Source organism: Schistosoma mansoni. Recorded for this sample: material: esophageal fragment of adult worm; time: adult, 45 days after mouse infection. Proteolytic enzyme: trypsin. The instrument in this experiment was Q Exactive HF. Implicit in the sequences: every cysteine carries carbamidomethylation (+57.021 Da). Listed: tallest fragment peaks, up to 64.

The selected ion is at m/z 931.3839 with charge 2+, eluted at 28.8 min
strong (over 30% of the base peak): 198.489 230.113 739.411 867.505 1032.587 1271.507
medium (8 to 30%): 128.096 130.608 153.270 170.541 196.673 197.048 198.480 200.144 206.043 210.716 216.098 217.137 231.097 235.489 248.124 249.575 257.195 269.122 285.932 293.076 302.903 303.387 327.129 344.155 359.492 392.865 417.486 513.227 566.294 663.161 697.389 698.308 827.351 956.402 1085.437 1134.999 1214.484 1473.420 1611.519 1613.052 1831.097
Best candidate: MIMHGQEEEEGQTNQT
How sure: confident, 99%
Chemical formula: C73H116N22O31S2; Mass error: -4.6 ppm; Explained intensity: 31%; Bonds covered: 8 of 15; Protein: Myosin regulatory light chain ef-hand protein (A0A5K4FCT1); Species: Schistosoma mansoni; Measured neutral mass: 1860.753 Da; Residues the ladder does not order: M1-H4, G5-Q6, Q12-N14, Q15-T16
Matched peaks: 248.124 [y2]; 513.227 [b4]; 698.308 [b6]; 827.351 [b7]; 956.402 [b8]; 1085.437 [b9]; 1214.484 [b10]; 1271.507 [b11]; 230.113 [y2-H2O]; 231.097 [y2-NH3]; 344.155 [y3-H2O]; 217.137 [a2]